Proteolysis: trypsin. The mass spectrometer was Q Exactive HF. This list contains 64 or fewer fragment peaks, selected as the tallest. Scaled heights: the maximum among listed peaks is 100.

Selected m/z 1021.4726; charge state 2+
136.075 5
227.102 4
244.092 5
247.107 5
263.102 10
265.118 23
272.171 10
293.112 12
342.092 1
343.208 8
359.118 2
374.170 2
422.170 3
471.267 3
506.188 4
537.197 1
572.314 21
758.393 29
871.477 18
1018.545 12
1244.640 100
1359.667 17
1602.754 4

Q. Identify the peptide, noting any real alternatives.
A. QYFDEDPEFLWTQAPR
How sure: 99%
Other candidates: none found

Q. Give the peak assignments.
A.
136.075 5 immonium Y
227.102 4 int(PE)
244.092 5 unknown
247.107 5 unknown
263.102 10 int(FD)
265.118 23 unknown
272.171 10 y2
293.112 12 unknown
342.092 1 unknown
343.208 8 y3
359.118 2 unknown
374.170 2 int(PEF)
422.170 3 b3-NH3
471.267 3 y4
506.188 4 unknown
537.197 1 b4-NH3
572.314 21 y5
758.393 29 y6
871.477 18 y7
1018.545 12 y8
1244.640 100 y10
1359.667 17 y11
1602.754 4 unknown

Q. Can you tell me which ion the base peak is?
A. m/z 1244.640 is labelled y10, which refers to the last 10 residues (PEFLWTQAPR), charge 1+.

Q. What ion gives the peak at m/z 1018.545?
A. The ion y8 gives the peak at m/z 1018.545; it corresponds to the last 8 residues (FLWTQAPR), charge 1+.